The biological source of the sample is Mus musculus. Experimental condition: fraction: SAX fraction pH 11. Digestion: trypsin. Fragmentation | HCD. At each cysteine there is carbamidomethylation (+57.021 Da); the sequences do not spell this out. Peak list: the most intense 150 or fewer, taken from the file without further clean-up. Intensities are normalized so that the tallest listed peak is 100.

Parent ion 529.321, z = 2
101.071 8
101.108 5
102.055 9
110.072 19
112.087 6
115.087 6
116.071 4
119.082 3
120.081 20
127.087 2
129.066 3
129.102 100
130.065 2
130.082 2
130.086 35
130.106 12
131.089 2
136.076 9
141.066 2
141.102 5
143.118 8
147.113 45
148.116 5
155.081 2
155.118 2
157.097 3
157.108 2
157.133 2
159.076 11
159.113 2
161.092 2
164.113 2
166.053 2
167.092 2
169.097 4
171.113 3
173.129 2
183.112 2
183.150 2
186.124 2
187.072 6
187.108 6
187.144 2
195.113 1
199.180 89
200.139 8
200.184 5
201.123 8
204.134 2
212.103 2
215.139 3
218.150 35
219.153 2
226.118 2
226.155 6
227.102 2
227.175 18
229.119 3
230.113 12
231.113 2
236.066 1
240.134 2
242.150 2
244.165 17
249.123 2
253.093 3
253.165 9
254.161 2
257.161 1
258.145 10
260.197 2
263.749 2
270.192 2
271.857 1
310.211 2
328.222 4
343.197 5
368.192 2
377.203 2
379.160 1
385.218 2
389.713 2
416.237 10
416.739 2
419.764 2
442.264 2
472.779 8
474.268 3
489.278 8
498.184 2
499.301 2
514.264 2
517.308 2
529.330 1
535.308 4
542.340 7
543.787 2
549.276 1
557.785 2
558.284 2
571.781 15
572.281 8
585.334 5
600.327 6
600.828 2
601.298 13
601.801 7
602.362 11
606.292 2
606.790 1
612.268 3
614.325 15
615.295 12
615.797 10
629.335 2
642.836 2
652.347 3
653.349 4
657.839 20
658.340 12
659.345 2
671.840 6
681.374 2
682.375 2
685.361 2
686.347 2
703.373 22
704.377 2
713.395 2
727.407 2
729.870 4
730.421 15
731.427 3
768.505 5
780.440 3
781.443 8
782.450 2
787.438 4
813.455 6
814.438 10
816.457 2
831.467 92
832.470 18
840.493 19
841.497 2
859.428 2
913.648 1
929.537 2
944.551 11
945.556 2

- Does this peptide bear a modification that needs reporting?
  None.

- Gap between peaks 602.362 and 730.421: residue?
  Measured gap 128.059 versus residue mass 128.059: a match to glutamine (Q).

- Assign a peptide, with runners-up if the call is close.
  LITQLRDAK
Probability: 0.99
Could also be: none close

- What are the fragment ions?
  m/z 147.113: y1
m/z 218.150: y2
m/z 489.278: y4
m/z 602.362: y5
m/z 730.421: y6
m/z 831.467: y7
m/z 416.237: y7^2+
m/z 944.551: y8
m/z 472.779: y8^2+
m/z 227.175: b2
m/z 328.222: b3
m/z 840.493: b7
m/z 129.102: y1-H2O
m/z 130.086: y1-NH3
m/z 200.139: y2-H2O
m/z 201.123: y2-NH3
m/z 585.334: y5-NH3
m/z 713.395: y6-NH3
m/z 813.455: y7-H2O
m/z 814.438: y7-NH3
m/z 310.211: b3-H2O
m/z 199.180: a2
m/z 159.076: int. DA-CO
m/z 187.072: int. DA
m/z 187.144: int. IT-CO
m/z 212.103: int. TQ-H2O
m/z 215.139: int. IT
m/z 230.113: int. TQ
m/z 242.150: int. QL
m/z 270.192: int. LR
m/z 343.197: int. ITQ
m/z 385.218: int. LRD
m/z 499.301: int. TQLR
m/z 101.071: imm(Q)
m/z 101.108: imm(K)
m/z 112.087: imm(R-NH3)
m/z 131.089: y1-NH3 isotope
m/z 148.116: y1 isotope
m/z 200.184: a2 isotope
m/z 219.153: y2 isotope
m/z 416.739: y7^2+ isotope
m/z 731.427: y6 isotope
m/z 832.470: y7 isotope
m/z 841.497: b7 isotope
m/z 945.556: y8 isotope

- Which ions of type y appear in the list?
  y1, y2, y4, y5, y6, y7 and y8.

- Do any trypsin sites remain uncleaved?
  missed=1; after R6.